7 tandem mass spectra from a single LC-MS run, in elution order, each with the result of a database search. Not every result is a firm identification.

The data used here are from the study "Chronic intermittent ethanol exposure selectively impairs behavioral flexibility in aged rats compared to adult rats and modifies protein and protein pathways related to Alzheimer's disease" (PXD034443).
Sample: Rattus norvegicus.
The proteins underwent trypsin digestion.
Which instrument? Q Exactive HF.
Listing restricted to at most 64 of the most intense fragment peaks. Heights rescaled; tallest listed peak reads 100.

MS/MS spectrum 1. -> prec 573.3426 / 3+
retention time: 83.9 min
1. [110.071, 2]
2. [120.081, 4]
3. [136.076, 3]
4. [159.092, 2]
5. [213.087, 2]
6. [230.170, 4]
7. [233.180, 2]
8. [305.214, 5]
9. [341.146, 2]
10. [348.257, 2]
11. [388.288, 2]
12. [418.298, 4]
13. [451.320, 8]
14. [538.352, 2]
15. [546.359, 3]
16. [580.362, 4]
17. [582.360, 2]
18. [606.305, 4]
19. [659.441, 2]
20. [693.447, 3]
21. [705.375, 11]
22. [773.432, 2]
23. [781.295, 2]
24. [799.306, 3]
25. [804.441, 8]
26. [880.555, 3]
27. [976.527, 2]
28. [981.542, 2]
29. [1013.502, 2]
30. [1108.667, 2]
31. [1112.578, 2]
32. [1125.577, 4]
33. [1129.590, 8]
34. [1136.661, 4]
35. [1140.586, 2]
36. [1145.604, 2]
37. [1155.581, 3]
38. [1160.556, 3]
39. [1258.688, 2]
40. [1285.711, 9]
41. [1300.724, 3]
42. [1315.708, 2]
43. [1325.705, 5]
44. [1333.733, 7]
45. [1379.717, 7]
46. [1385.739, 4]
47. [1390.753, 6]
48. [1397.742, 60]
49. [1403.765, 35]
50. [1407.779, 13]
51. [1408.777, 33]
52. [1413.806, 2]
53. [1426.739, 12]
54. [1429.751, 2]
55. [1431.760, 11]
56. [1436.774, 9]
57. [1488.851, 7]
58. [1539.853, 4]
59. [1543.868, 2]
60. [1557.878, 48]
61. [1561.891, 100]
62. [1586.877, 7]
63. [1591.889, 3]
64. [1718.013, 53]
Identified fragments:
mz,ion
451.320,y_1 +K[TMTpro]
582.360,y_2 +M
1300.724,y_8
418.298,b_1 +[TMTpro]-L
546.359,b_2 +Q
659.441,b_3 +L
1136.661,b_7
1108.667,a_7
1718.013,p
305.214,whole tag
Candidate: [TMTpro]-LQLNIVEMK[TMTpro], carrying a sodium ion in place of a proton (+21.982 Da) at an undetermined site [very low, 25%]
Neutral mass: 1717.006 Da

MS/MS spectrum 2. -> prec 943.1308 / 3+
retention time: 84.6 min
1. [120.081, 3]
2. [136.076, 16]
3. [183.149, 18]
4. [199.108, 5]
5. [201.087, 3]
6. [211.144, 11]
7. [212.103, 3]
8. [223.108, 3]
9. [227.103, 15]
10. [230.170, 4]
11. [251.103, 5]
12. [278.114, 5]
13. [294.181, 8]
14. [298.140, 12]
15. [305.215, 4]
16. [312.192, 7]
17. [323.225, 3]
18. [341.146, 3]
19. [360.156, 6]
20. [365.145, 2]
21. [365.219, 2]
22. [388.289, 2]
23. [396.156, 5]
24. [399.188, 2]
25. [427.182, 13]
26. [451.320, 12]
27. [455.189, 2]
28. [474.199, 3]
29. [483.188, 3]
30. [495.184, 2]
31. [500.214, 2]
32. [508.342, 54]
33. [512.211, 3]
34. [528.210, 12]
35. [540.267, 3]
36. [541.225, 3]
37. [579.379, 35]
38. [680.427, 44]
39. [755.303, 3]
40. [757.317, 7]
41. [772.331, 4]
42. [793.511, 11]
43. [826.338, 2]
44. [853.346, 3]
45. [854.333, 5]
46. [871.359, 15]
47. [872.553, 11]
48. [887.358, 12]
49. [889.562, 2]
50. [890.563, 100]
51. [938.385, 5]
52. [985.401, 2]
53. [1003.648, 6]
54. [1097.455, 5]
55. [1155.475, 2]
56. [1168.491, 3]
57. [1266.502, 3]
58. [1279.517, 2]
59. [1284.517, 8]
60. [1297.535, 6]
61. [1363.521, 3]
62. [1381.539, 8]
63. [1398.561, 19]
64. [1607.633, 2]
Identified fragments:
mz,ion
451.320,y_1 +K[TMTpro]
508.342,y_2 +G
579.379,y_3 +A
680.427,y_4 +T
793.511,y_5 +L
890.563,y_6 +P
1003.648,y_7 +L
251.103,b_2 +YS
528.210,b_4 +YN
772.331,b_6 +PF
887.358,b_7 +D
1155.475,b_10 +GPN
1284.517,b_11 +E
1398.561,b_12 +N
872.553,y_6-H2O
396.156,b_3-H2O
755.303,b_6-NH3
1266.502,b_11-H2O
1381.539,b_12-NH3
1607.633,b_14-NH3
223.108,a_2
500.214,a_4
183.149,internal LP-CO
199.108,internal PE-CO
201.087,internal EA
211.144,internal LP
212.103,internal NP
227.103,internal PE
278.114,internal YN
294.181,internal PLT-H2O
298.140,internal PEA
312.192,internal PLT
341.146,internal PNE
360.156,internal PFD
365.145,internal SYN
427.182,internal PEAE
455.189,internal PNEN
474.199,internal NPFD
540.267,internal PEAEL
120.081,F immonium
136.076,Y immonium
305.215,whole tag
Candidate: YSYNPFDGPNENPEAELPLTAGK[TMTpro] [high, 99%]
Modified residues: a TMTpro tag on K23; Precursor mass error: +1.2 ppm; Intensity explained: 86%; Protein's organism: Rattus norvegicus; Neutral mass: 2826.371 Da

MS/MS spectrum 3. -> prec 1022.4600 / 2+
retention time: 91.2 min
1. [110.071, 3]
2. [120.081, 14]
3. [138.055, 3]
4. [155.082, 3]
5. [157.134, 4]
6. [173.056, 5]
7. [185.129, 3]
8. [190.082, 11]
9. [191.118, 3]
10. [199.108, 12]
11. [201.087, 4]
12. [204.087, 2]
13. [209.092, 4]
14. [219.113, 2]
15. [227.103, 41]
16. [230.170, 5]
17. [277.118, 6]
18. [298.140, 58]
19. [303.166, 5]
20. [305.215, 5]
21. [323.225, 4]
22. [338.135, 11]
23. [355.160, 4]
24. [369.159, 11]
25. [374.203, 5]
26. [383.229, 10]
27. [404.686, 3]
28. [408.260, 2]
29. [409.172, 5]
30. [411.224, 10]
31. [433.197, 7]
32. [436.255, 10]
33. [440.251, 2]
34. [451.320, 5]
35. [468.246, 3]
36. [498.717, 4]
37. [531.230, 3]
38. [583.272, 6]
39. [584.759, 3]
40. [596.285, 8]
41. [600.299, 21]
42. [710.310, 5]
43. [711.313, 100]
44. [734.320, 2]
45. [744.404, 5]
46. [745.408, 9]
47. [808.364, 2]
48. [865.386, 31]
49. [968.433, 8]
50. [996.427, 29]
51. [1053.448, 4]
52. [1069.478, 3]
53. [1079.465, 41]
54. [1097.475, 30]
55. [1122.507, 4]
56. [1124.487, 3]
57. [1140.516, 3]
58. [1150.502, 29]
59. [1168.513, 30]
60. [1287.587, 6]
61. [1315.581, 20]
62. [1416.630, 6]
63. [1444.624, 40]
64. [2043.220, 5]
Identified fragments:
mz,ion
190.082,y_2 +GN
303.166,y_3 +L
374.203,y_4 +A
600.299,y_6 +PE
436.255,b_1 +[TMTpro]-M
596.285,b_2 +C[Carbamidomethyl]
711.313,b_3 +D
808.364,b_4 +P
865.386,b_5 +G
996.427,b_6 +M
1097.475,b_7 +T
1168.513,b_8 +A
1315.581,b_9 +F
1444.624,b_10 +E
173.056,y_2-NH3
583.272,y_6-NH3
1079.465,b_7-H2O
1150.502,b_8-H2O
408.260,a_1
968.433,a_6
1069.478,a_7
1140.516,a_8
1287.587,a_9
1416.630,a_10
155.082,internal PG
157.134,internal AL-CO
185.129,internal AL
191.118,internal AF-CO
199.108,internal EP-CO
201.087,internal EA
209.092,internal EP-H2O
219.113,internal AF
227.103,internal EP
277.118,internal FE
298.140,internal PEA
411.224,internal PEAL
468.246,internal PEALG
120.081,F immonium
305.215,whole tag
Candidate: [TMTpro]-MC[Carbamidomethyl]DPGMTAFEPEALGN [high, 99%]
Modified residues: a TMTpro tag on the N-terminus and carbamidomethylation on C2; Precursor mass error: -0.9 ppm; Intensity explained: 83%; Protein's organism: Rattus norvegicus; Neutral mass: 2042.905 Da

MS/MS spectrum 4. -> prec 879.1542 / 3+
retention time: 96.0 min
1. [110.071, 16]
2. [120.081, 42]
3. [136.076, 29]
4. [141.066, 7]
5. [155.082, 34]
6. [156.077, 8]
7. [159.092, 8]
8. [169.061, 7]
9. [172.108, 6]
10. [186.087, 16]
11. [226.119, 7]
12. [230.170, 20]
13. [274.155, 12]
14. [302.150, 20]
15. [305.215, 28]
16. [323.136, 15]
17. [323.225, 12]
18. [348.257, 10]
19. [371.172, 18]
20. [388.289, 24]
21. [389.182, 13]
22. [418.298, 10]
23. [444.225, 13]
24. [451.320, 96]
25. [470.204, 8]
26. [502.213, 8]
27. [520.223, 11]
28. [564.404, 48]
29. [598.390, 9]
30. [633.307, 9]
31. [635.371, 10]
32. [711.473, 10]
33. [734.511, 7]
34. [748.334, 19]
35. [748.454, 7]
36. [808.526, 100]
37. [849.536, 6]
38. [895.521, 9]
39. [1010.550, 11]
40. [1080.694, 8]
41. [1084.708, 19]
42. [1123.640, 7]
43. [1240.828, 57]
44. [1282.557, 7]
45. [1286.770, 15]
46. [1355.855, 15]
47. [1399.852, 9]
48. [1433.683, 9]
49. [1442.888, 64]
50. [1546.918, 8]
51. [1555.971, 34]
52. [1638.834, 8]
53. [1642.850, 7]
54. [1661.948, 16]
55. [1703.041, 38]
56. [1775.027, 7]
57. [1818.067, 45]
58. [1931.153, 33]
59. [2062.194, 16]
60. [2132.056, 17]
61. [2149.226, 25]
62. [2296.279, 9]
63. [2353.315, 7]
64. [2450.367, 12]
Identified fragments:
mz,ion
451.320,y_1 +K[TMTpro]
564.404,y_2 +I
711.473,y_3 +F
808.526,y_4 +P
1240.828,y_5 +K[TMTpro]
1355.855,y_6 +D
1442.888,y_7 +S
1555.971,y_8 +L
1703.041,y_9 +F
1818.067,y_10 +D
1931.153,y_11 +L
2062.194,y_12 +M
2149.226,y_13 +S
2296.279,y_14 +F
2353.315,y_15 +G
2450.367,y_16 +P
186.087,b_2 +AN
169.061,b_2-NH3
323.136,b_4-NH3
470.204,b_5-NH3
155.082,internal PG
302.150,internal PGF
389.182,internal PGFS
520.223,internal PGFSM
633.307,internal PGFSML
635.371,internal SDK[TMTpro]
748.454,internal LSDK[TMTpro]
120.081,F immonium
305.215,whole tag
Candidate: ANPGFSMLDFLSDK[TMTpro]PFIK[TMTpro] [high, 99%]
Modified residues: a TMTpro tag on K14 and a TMTpro tag on K18; Precursor mass error: +1.2 ppm; Intensity explained: 67%; Neutral mass: 2634.441 Da

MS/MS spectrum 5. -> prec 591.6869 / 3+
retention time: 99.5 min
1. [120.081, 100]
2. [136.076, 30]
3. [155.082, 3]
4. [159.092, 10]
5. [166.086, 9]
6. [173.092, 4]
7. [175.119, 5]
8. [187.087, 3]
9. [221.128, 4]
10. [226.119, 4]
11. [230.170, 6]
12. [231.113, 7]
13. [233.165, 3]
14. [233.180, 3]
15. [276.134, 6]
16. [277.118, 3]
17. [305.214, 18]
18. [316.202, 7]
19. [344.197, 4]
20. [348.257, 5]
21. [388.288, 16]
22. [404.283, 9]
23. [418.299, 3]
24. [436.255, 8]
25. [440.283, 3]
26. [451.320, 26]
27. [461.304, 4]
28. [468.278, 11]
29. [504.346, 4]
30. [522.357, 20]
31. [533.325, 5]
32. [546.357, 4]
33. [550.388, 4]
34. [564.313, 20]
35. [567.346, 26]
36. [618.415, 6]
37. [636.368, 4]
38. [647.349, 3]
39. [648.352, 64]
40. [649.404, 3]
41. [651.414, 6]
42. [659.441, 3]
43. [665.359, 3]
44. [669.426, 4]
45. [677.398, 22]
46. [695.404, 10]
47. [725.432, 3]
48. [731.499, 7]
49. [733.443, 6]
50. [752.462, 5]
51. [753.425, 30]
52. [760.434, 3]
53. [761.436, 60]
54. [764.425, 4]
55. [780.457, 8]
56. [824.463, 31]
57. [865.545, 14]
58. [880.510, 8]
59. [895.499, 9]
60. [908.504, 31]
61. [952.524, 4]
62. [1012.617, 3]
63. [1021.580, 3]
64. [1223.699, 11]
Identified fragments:
mz,ion
451.320,y_1 +K[TMTpro]
522.357,y_2 +A
669.426,y_3 +F
752.462,y_4 +T[Dehydrated]
865.545,y_5 +L
1012.617,y_6 +F
404.283,b_1 +[TMTpro]-V
533.325,b_2 +E
648.352,b_3 +D
761.436,b_4 +L
908.504,b_5 +F
1021.580,b_6 +L
504.346,y_2-H2O
651.414,y_3-H2O
1223.699,y_8-NH3
733.443,a_4
880.510,a_5
231.113,internal T[Dehydrated]F
344.197,internal FLT[Dehydrated]
120.081,F immonium
305.214,whole tag
Candidate: [TMTpro]-VEDLFLT[Dehydrated]FAK[TMTpro] [fairly high, 90%]
Modified residues: a TMTpro tag on the N-terminus, dehydration on T7 and a TMTpro tag on K10; Precursor mass error: +1.1 ppm; Intensity explained: 53%; Neutral mass: 1772.039 Da

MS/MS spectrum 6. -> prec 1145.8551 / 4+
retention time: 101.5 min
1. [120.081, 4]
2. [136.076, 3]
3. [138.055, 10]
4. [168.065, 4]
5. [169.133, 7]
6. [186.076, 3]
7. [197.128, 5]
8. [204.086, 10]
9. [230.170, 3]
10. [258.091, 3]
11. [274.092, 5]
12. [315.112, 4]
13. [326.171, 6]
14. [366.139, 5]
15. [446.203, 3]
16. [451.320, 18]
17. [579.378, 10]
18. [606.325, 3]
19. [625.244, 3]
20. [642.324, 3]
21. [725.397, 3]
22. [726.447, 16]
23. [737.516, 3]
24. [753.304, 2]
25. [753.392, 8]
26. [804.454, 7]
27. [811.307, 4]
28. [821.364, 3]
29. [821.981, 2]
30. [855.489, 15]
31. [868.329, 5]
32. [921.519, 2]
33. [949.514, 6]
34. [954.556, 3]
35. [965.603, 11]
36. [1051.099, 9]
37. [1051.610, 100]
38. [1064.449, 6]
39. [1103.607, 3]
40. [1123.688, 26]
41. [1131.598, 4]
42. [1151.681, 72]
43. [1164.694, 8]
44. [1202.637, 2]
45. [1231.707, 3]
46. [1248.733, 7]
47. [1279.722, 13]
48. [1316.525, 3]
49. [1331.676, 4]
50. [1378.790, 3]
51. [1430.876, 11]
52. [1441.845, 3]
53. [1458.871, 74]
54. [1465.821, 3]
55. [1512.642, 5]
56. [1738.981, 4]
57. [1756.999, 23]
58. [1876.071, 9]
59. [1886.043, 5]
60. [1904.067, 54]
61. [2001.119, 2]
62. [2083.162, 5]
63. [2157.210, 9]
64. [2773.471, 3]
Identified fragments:
mz,ion
451.320,y_1 +K[TMTpro]
579.378,y_2 +Q
726.447,y_3 +F
855.489,y_4 +E
954.556,y_5 +V
1051.610,y_6 +P
1164.694,y_7 +I
1279.722,y_8 +D
1378.790,y_9 +V
1465.821,y_10 +S
737.516,b_1 +[TMTpro]-K[TMTpro]
965.603,b_3 +NN
1151.681,b_4 +W
1248.733,b_5 +P
1458.871,b_7 +PL
821.981,b_9++ +PS
1756.999,b_10 +N
1904.067,b_11 +F
2001.119,b_12 +P
2157.210,b_14 +VG
1231.707,b_5-NH3
1441.845,b_7-NH3
1738.981,b_10-H2O
1886.043,b_11-H2O
2083.162,b_13-NH3
1123.688,a_4
1430.876,a_7
1876.071,a_11
169.133,internal PV-CO
197.128,internal PV
258.091,internal PC[Carbamidomethyl]
315.112,internal GPC[Carbamidomethyl]
326.171,internal DIP
446.203,internal PSNF
606.325,internal PPLPSN
642.324,internal PSNFPV
811.307,internal PC[Carbamidomethyl]FYQD
120.081,F immonium
136.076,Y immonium
Candidate: [TMTpro]-K[TMTpro]NNWPPLPSNFPVGPC[Carbamidomethyl]FYQDFSVDIPVEFQK[TMTpro] as its M+1 isotope [high, 99%]
Modified residues: a TMTpro tag on the N-terminus, a TMTpro tag on K1, carbamidomethylation on C16 and a TMTpro tag on K31; Intensity explained: 83%; Protein's organism: Rattus norvegicus; Neutral mass: 4579.391 Da (M+1 peak)

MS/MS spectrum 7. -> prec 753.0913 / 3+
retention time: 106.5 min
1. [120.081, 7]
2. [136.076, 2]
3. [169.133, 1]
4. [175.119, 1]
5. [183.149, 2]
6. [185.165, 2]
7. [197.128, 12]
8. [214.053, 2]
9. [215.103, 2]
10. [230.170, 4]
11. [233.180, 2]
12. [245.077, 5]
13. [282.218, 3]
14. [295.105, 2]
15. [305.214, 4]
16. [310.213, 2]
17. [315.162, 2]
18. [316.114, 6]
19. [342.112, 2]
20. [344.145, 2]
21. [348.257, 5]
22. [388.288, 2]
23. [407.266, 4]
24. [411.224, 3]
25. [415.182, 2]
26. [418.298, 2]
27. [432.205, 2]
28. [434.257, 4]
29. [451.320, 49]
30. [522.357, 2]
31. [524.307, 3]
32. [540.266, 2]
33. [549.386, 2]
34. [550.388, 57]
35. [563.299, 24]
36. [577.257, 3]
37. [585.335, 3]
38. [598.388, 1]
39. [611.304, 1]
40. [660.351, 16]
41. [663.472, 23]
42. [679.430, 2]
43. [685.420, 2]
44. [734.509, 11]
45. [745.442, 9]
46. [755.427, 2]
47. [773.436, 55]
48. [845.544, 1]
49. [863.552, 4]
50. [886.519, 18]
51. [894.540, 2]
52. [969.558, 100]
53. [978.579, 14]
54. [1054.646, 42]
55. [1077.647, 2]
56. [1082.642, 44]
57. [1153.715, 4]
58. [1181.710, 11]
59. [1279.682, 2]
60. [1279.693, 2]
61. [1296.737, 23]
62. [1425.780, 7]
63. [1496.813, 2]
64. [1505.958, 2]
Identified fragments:
mz,ion
451.320,y_1 +K[TMTpro]
550.388,y_2 +V
663.472,y_3 +I
734.509,y_4 +A
863.552,y_5 +E
978.579,y_6 +D
1077.647,y_7 +V
434.257,b_1 +[TMTpro]-E
563.299,b_2 +E
660.351,b_3 +P
773.436,b_4 +I
886.519,b_5 +L
1279.682,b_8 +T[Phospho]LV
845.544,y_5-H2O
755.427,b_4-H2O
969.558,b_6-H3PO4
1082.642,b_7-H3PO4
1181.710,b_8-H3PO4
1296.737,b_9-H3PO4
1425.780,b_10-H3PO4
1496.813,b_11-H3PO4
745.442,a_4
215.103,internal VD
245.077,internal DE
295.105,internal LT[Phospho]
316.114,internal DEA
344.145,internal VDE
415.182,internal VDEA
305.214,whole tag
Candidate: [TMTpro]-EEPILT[Phospho]LVDEAIVK[TMTpro] [high, 99%]
Modified residues: a TMTpro tag on the N-terminus, phosphorylation on T6 and a TMTpro tag on K14; Precursor mass error: +0.2 ppm; Intensity explained: 79%; Protein's organism: Rattus norvegicus; Neutral mass: 2256.252 Da